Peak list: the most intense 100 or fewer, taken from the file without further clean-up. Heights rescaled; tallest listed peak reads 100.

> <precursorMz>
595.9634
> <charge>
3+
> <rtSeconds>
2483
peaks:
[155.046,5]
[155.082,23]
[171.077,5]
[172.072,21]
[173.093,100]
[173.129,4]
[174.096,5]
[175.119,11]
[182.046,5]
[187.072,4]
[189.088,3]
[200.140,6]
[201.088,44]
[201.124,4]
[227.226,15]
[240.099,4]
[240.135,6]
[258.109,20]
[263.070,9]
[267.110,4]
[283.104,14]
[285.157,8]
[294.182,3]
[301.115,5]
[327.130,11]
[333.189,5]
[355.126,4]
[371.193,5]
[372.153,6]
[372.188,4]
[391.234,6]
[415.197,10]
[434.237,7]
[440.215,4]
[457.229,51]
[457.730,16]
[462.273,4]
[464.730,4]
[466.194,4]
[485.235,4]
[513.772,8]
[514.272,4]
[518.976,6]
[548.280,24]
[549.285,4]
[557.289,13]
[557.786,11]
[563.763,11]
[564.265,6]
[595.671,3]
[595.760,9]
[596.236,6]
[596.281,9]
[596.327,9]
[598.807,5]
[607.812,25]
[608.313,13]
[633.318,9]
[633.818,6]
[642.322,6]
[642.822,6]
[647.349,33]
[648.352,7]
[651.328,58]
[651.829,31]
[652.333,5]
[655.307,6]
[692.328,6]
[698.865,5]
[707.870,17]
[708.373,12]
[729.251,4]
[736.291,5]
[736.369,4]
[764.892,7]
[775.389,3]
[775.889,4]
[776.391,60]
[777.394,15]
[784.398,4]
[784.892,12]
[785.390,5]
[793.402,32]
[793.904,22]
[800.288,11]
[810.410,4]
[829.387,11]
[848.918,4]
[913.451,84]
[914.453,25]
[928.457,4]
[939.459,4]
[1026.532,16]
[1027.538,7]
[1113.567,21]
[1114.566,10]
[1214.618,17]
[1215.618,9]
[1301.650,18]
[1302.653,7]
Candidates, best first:
1) AEGNLSTSIHEVNTSAR (almost certain)
PTMs: none; Precursor error: +1.7 ppm; Share of listed intensity explained: 80%; Cleavages seen: 14 of 16; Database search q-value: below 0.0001; Protein's organism: Danio rerio; Observed mass: 1784.868 Da; Stretches of unproven order: A1-E2, S15-A16
Interpreted peaks:
m/z 175.119: y1 +R
m/z 333.189: y3 +SA
m/z 434.237: y4 +T
m/z 548.280: y5 +N
m/z 647.349: y6 +V
m/z 776.391: y7 +E
m/z 913.451: y8 +H
m/z 457.229: y8^2
m/z 1026.532: y9 +I
m/z 513.772: y9^2
m/z 1113.567: y10 +S
m/z 557.289: y10^2
m/z 1214.618: y11 +T
m/z 607.812: y11^2
m/z 1301.650: y12 +S
m/z 651.328: y12^2
m/z 707.870: y13^2 +L
m/z 764.892: y14^2 +N
m/z 793.402: y15^2 +G
m/z 201.088: b2 +AE
m/z 258.109: b3 +G
m/z 372.153: b4 +N
m/z 485.235: b5 +L
m/z 598.807: y11-H2O^2
m/z 642.322: y12-H2O^2
m/z 698.865: y13-H2O^2
m/z 784.398: y15-H2O^2
m/z 784.892: y15-NH3^2
m/z 848.918: y16-H2O^2
m/z 240.099: b3-H2O
m/z 355.126: b4-NH3
m/z 655.307: b7-H2O
m/z 173.093: a2
m/z 171.077: internal ST-H2O
m/z 172.072: internal GN
m/z 173.129: internal LS-CO
m/z 187.072: internal EG
m/z 189.088: internal ST
m/z 201.124: internal LS
m/z 267.110: internal HE
m/z 283.104: internal EGN-H2O
m/z 285.157: internal GNL
m/z 301.115: internal EGN
m/z 372.188: internal GNLS
m/z 174.096: a2 isotope
m/z 457.730: y8^2 isotope
m/z 514.272: y9^2 isotope
m/z 549.285: y5 isotope
m/z 557.786: y10^2 isotope
m/z 608.313: y11^2 isotope
m/z 642.822: y12-H2O^2 isotope
m/z 648.352: y6 isotope
m/z 651.829: y12^2 isotope
m/z 652.333: y12^2 2nd isotope
m/z 708.373: y13^2 isotope
m/z 777.394: y7 isotope
m/z 785.390: y15-NH3^2 isotope
m/z 793.904: y15^2 isotope
m/z 914.453: y8 isotope
m/z 1027.538: y9 isotope
m/z 1114.566: y10 isotope
m/z 1215.618: y11 isotope
m/z 1302.653: y12 isotope

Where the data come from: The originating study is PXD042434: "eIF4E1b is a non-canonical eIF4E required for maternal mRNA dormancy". Sample organism: Danio rerio. The protease used was trypsin. Fragment ions were generated by HCD.